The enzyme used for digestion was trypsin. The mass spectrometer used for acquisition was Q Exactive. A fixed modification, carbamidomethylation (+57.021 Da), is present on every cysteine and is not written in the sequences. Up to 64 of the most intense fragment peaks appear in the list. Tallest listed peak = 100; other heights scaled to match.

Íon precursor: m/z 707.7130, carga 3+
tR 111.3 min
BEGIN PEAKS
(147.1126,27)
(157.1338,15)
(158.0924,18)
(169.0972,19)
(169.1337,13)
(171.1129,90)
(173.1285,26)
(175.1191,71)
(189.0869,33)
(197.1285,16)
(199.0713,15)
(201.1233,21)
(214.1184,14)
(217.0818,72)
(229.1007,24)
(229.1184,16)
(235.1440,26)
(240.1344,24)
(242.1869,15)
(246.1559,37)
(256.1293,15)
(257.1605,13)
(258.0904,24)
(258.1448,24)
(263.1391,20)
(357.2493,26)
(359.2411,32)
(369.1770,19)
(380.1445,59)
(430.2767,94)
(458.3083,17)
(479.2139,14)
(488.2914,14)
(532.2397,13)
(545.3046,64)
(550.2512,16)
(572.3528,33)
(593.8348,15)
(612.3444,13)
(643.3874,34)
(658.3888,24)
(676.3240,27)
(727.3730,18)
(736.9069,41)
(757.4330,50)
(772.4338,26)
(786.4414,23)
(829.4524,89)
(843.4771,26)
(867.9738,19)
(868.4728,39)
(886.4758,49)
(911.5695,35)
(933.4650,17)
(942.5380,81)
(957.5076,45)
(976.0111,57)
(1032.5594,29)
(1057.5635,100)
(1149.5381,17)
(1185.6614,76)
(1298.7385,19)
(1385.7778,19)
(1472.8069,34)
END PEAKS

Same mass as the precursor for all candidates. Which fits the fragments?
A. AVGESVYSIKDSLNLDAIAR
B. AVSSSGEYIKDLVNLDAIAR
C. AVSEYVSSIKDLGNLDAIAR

C, namely AVSEYVSSIKDLGNLDAIAR. The b and y ions that match come to 9 for A, 10 for B and 21 for C.

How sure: 99%
Annotation: y1 = 175.1191 | y2 = 246.1559 | y3 = 359.2411 | y4 = 430.2767 | y5 = 545.3046 | y6 = 658.3888 | y7 = 772.4338 | y8 = 829.4524 | y9 = 942.5380 | y10 = 1057.5635 | y11 = 1185.6614 | y12 = 1298.7385 | y13 = 1385.7778 | y14 = 1472.8069 | y14^2 = 736.9069 | y15^2 = 786.4414 | y16^2 = 867.9738 | y18^2 = 976.0111 | b2 = 171.1129 | b3 = 258.1448 | b5 = 550.2512 | y1-NH3 = 158.0924 | b3-H2O = 240.1344 | b4-H2O = 369.1770 | b5-H2O = 532.2397 | internal-SI-CO = 173.1285 | internal-SE-CO = 189.0869 | internal-SE-H2O = 199.0713 | internal-SI = 201.1233 | internal-SE = 217.0818 | internal-DL = 229.1184 | internal-YV-CO = 235.1440 | internal-IK = 242.1869 | internal-YV = 263.1391 | internal-SEY = 380.1445 | internal-VSEY = 479.2139 | y16^2 M+1 = 868.4728